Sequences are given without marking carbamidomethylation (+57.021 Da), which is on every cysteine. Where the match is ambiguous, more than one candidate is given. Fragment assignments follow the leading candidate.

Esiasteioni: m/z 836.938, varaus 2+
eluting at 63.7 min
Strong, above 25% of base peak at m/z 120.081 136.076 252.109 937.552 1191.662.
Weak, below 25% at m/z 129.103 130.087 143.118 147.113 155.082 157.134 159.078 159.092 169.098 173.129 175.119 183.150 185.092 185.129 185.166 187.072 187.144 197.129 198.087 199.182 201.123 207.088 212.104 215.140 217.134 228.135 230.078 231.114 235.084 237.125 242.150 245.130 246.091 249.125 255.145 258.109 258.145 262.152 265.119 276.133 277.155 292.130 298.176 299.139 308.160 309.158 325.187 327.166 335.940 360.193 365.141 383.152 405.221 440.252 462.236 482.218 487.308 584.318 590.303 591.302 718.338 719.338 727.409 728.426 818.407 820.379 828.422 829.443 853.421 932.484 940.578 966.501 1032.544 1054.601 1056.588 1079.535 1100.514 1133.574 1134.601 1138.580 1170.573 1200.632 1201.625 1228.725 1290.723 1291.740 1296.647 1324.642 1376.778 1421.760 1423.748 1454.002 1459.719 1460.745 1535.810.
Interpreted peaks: {"y1": 175.119, "y5": 727.409, "y8": 1054.601, "y9": 1191.662, "y10": 1290.723, "y11": 1421.760, "y12": 1535.810, "b2": 252.109, "b3": 383.152, "b4": 482.218, "b2-NH3": 235.084, "b3-H2O": 365.141, "parent-NH3++": 828.422, "immonium Y": 136.076}
Call: HNMVHDLVLYLYR
Confidence: high
Competing matches: none in contention
Modifications: none | Monoisotopic mass: 1671.8555 Da | Explained intensity: 28% | Order not fixed by the main ion series: D6-V8, L9-Y12

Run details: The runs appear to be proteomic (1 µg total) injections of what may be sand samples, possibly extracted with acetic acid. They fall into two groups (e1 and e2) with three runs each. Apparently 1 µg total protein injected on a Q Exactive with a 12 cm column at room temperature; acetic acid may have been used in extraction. Protease used: trypsin. Precursors were fragmented using HCD.